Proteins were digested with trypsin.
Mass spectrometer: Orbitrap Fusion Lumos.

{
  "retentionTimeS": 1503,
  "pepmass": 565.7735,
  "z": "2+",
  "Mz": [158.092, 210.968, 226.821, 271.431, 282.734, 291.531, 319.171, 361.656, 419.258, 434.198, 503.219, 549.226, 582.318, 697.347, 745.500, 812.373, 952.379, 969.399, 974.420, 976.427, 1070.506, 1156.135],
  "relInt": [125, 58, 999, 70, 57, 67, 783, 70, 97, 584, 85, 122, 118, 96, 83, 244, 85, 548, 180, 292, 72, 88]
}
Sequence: [TMTpro]-NYN[Deamidated]DSGR (98%)
Molecular formula: C40[13C]7H72N12[15N]2O18
Theoretical neutral mass: 1129.5325 Da
Mass error: -0.0 ppm
Matched intensity: 44%
Cleavages seen: 4 of 6
From protein: S1 motif domain-containing protein (Bd0954, Q6MPA5)
Location: 189-195
Protein's organism: Bdellovibrio bacteriovorus
Precursor neutral mass: 1129.532 Da
Annotated peaks: y3 319.171 | y4 434.198 | y5 549.226 | b1 419.258 | b2 582.318 | b3 697.347 | b4 812.373 | y1-NH3 158.092